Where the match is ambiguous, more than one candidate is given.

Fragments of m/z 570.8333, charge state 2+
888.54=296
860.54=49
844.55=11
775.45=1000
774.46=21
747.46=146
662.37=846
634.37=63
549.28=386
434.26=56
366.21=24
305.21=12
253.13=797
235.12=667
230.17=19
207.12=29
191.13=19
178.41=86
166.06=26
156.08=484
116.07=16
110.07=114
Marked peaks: 156.08 = y1; 253.13 = y2; 366.21 = y3; 434.26 = b1; 549.28 = b2; 662.37 = b3; 775.45 = b4; 888.54 = b5; 235.12 = y2-H2O; 634.37 = a3; 747.46 = a4; 860.54 = a5; 110.07 = immonium H; 305.21 = cleaved tag
Candidate peptides: {"[TMTpro]-EDLIIPH": "highly likely", "[TMTpro]-EDLILPH": "less likely"}
Leucine and isoleucine cannot be told apart here.
Elemental formula: C46[13C]7H86N10[15N]2O15
Precursor mass error: +0.8 ppm
Intensity explained: 96%
Peptide ends: one end was not made by the enzyme

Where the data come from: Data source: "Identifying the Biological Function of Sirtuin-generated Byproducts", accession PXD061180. The sample derives from Homo sapiens. Experimental condition: strain: HCT116; material: cell lysate; extract: soluble fraction after 48-58 °C heat gradient; multiplexed treatments: water control, O-acetyl-ADP-ribose, ADP-ribose, nicotinamide, NAD, AMP (1 mM each). Digestion was done with trypsin. Instrument used: Orbitrap Fusion Lumos. Fragmentation used: HCD.